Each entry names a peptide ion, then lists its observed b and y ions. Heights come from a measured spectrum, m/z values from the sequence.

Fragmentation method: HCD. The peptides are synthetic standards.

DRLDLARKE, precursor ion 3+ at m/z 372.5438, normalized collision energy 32
pk 148.060 7 y1
pk 252.150 3 y4(2+)
pk 272.135 27 b2
pk 276.155 6 y2
pk 308.692 13 y5(2+)
pk 366.206 2 y6(2+)
pk 385.219 26 b3
pk 420.738 6 b7(2+)
pk 422.748 2 y7(2+)
pk 432.257 13 y3
pk 484.785 9 b8(2+)
pk 500.246 100 b4
pk 503.294 62 y4
pk 613.330 9 b5
pk 616.378 11 y5
pk 684.367 2 b6
pk 731.405 4 y6

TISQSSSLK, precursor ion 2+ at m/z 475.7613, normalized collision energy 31
pk 147.113 6 y1
pk 215.139 19 b2
pk 260.197 3 y2
pk 302.171 2 b3
pk 347.229 5 y3
pk 425.237 1 y8(2+)
pk 434.261 5 y4
pk 521.293 17 y5
pk 649.352 8 y6
pk 736.384 100 y7
pk 849.468 2 y8

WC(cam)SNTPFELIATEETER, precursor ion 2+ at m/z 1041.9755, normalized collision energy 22
pk 175.119 9 y1
pk 304.162 3 y2
pk 347.117 54 b2
pk 405.209 10 y3
pk 434.149 7 b3
pk 534.252 14 y4
pk 548.192 10 b4
pk 649.240 49 b5
pk 663.294 18 y5
pk 717.859 6 y12(2+)
pk 746.293 2 b6
pk 764.342 31 y6
pk 768.383 2 y13(2+)
pk 835.379 79 y7
pk 868.921 4 y15(2+)
pk 893.361 4 b7
pk 948.463 33 y8
pk 948.936 6 y16(2+)
pk 1022.404 5 b8
pk 1061.547 22 y9
pk 1135.488 10 b9
pk 1190.590 9 y10
pk 1248.572 19 b10
pk 1319.609 7 b11
pk 1337.658 3 y11
pk 1420.657 4 b12
pk 1434.711 100 y12
pk 1535.759 12 y13
pk 1549.699 4 b13
pk 1649.802 7 y14
pk 1736.834 29 y15
pk 1908.832 3 b16